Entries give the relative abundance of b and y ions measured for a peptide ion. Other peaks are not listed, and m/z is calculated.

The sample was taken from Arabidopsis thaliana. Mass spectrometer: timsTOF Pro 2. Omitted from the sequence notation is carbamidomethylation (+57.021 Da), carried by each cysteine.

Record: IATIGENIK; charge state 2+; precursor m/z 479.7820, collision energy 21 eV
560.304/100 [y5], 774.436/76 [y7], 673.388/74 [y6], 374.240/70 [y3], 845.473/55 [y8]

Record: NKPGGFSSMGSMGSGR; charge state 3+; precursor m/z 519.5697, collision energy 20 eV
453.711/100 [b9^2], 657.782/55 [y14^2], 482.221/47 [b10^2], 594.266/45 [y6], 507.234/43 [y5], 775.373/42 [b8], 869.360/39 [y9], 651.288/35 [y7]
376.194/26 [y4], 601.309/21 [b6], 963.435/14 [b10], 906.414/13 [b9], 1050.467/10 [b11]

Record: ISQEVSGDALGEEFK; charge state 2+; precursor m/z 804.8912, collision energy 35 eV
1052.490/100 [y10], 458.225/88 [b4], 423.224/87 [y3], 609.288/80 [y5], 644.325/71 [b6], 722.372/71 [y6], 557.293/70 [b5], 1151.558/59 [y11]
965.457/58 [y9], 1408.659/52 [y13], 1280.600/46 [y12], 887.411/35 [b9], 701.346/32 [b7], 1462.670/28 [b14], 908.436/24 [y8], 793.409/17 [y7]
1000.495/6 [b10]

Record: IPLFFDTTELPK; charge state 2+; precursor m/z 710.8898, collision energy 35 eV
688.388/100 [y6], 357.250/86 [y3], 471.297/81 [b4], 1177.614/74 [b10], 950.483/70 [y8], 486.292/58 [y4], 1064.530/58 [b9], 1097.551/53 [y9]
803.415/53 [y7], 1210.635/25 [y10], 733.392/17 [b6]

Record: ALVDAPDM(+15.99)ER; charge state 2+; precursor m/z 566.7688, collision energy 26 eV
567.314/100 [b6], 849.341/93 [y7], 948.409/93 [y8], 734.314/79 [y6], 284.197/69 [b3], 566.224/65 [y4], 663.277/57 [y5], 470.261/51 [b5]

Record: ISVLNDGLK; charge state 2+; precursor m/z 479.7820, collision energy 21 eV
758.441/100 [y7], 546.288/91 [y5], 845.473/80 [y8], 659.372/63 [y6], 413.276/43 [b4]

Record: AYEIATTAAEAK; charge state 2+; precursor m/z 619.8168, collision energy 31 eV
762.399/100 [y8], 418.230/64 [y4], 590.314/59 [y6], 875.483/57 [y9], 364.150/54 [b3], 489.267/41 [y5], 691.362/28 [y7], 1004.526/14 [y10]
235.108/6 [b2]

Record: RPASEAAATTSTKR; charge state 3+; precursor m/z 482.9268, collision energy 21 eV
764.426/100 [y7], 404.262/94 [y3], 612.310/87 [b6], 592.341/73 [y5], 491.294/57 [y4], 754.384/57 [b8], 541.273/55 [b5], 835.463/51 [y8]
683.347/47 [b7], 693.389/6 [y6]